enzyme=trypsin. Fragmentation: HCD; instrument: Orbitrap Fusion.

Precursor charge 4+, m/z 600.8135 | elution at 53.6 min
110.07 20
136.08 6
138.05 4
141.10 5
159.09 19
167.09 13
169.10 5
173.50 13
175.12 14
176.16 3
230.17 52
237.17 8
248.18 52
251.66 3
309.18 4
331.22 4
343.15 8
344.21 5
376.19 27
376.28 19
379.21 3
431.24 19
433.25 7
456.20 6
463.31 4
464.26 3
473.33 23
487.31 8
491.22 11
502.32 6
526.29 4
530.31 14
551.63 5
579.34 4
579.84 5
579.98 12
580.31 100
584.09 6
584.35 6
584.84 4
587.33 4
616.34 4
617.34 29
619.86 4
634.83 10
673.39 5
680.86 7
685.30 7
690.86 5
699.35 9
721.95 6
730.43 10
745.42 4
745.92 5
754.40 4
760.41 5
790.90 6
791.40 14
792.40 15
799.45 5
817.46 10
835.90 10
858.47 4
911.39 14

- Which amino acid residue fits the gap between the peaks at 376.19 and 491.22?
  Subtraction gives 115.03, which matches the residue mass of aspartate (D) (115.03).

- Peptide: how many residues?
  A total of 17 residues.

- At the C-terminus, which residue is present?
  Arginine, i.e. R.

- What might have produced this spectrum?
  1. [TMT6plex]-NSVSLSWEK[TMT6plex]PEH[Carbamidomethyl]DGGSR, 90%

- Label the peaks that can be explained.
  imm H 110.07; imm W 159.09; y1 175.12; intact tag 230.17; y6 2+ 343.15; b1 344.21; y4 376.19; b2 431.24; y8 2+ 456.20; y5 491.22; a3 502.32; b3 530.31; b4 617.34; y9 2+ 634.83; y6 685.30; y10 2+ 699.35; b5 730.43; b9 2+ 745.42; b9 2+ iso1 745.92; int. SWEK[TMT6plex] 760.41; y11 2+ 792.40; b6-H2O 799.45; b6 817.46; y12 2+ 835.90; b11 2+ 858.47; y8 911.39

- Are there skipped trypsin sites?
  None.

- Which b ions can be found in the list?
  b1, b2, b3, b4, b5, b6, b9 and b11.